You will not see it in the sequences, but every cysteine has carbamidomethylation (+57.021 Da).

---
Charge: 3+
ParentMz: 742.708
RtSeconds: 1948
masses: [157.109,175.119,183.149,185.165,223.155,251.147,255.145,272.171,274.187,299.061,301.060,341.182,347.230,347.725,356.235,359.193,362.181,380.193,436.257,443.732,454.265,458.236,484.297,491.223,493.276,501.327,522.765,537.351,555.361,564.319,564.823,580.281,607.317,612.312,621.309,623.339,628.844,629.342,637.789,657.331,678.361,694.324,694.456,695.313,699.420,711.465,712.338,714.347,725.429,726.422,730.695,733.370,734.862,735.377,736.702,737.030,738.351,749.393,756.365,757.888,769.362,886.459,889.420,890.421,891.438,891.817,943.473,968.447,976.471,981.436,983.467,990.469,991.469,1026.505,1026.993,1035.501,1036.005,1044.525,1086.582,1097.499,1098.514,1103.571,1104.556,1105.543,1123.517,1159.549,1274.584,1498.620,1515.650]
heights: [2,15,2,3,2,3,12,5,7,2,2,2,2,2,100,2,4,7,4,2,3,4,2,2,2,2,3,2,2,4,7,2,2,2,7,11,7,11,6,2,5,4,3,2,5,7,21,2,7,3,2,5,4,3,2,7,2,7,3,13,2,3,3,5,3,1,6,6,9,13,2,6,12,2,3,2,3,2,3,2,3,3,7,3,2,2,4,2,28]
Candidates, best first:
1) RGPSQADGPDAAGGYDPLGIRR (confidence 0.90)
Mods: none
Elemental formula: C93H148N32O32
Calculated monoisotopic mass: 2225.0937 Da
Bonds covered: 8 of 21
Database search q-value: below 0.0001
Neutral mass: 2225.102 Da
Interpreted peaks:
157.109	y1-H2O
175.119	y1
347.725	y6-NH3 2+
356.235	y6 2+
484.297	y4-NH3
491.223	b10 2+
501.327	y4
537.351	internal-PLGIR
580.281	b6-NH3
623.339	y12 2+
694.324	b7-H2O
695.313	b7-NH3
711.465	y6
712.338	b7
736.702	p-H2O 3+
737.030	p-NH3 3+
757.888	y15 2+
769.362	b8
981.436	b10
1026.505	b21 2+
1026.993	y21-NH3 2+
1035.501	y21 2+
1036.005	y21 2+ 13C
1086.582	y10-NH3
1123.517	b12
1498.620	b16-NH3
1515.650	b16

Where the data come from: Derived from Frankia alni ACN14a. Proteins briefly run into SDS-PAGE, excised as a single band, trypsin-digested; peptides analysed by nanoLC-MS/MS on a Q Exactive HF. Conditions of this sample: strain: ACN14a. For digestion, trypsin was used.